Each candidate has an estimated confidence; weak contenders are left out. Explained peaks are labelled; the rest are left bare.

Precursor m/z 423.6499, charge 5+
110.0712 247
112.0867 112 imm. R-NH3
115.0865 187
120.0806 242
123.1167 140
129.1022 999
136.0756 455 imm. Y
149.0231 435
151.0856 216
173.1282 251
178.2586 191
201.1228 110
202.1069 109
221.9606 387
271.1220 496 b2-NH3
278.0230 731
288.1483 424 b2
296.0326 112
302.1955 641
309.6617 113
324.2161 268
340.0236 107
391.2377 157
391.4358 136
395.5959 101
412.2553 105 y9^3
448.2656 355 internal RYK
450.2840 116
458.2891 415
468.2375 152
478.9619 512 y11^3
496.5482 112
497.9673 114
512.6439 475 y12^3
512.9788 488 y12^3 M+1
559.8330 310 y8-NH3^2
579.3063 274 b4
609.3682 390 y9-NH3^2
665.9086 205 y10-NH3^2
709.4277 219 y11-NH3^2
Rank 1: MRYKTSLVMRKRLRLY
Match probability: 0.90
Modifications: none; Chemical formula: C94H164N30O21S2; Theoretical neutral mass: 2113.2129 Da; Error: +0.1 ppm; Intensity explained: 42%; Protein match: Zinc finger protein ZIC 4 (ZIC4, Q8N9L1); Position in protein: 1-16; Stretches of unproven order: M1-R2, Y3-K4, S6-L7, V8-Y16

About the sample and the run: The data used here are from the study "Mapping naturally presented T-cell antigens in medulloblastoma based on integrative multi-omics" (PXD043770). Sample from Homo sapiens. Conditions of this sample: material: brain tumor tissue; clinical group: medulloblastoma; extract: HLA class II immunoprecipitation (Tü39 and L243). No digest: the peptides were measured without adding a protease. Spectra were acquired by HCD fragmentation; the instrument was Orbitrap Fusion Lumos.